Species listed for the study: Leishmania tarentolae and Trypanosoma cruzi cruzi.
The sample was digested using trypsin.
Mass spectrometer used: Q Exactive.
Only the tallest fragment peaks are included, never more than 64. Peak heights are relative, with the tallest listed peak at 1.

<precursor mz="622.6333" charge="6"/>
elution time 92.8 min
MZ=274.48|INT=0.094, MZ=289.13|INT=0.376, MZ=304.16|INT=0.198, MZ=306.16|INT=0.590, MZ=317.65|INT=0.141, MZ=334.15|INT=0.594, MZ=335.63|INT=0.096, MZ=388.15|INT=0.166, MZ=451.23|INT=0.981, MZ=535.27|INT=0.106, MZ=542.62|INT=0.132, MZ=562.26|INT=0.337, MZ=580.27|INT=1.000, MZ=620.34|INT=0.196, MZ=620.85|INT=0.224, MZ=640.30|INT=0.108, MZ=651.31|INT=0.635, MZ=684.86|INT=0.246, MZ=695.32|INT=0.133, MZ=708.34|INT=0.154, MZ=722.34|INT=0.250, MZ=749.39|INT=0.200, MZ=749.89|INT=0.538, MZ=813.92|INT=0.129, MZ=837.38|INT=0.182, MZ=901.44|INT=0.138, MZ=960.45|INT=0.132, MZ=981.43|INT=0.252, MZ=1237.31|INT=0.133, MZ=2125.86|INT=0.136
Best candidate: WFIQPGHHPNPTGLTNVHKGSSTQQGSDAAEFER
Match confidence: 60%
What each peak is:
304.16,y2
306.16,a2
317.65,y5-NH3 2+
334.15,b2
388.15,internal QGSD
451.23,y3
562.26,y4-H2O
580.27,y4
640.30,internal PGHHPN
651.31,y5
722.34,y6
837.38,y7
981.43,y9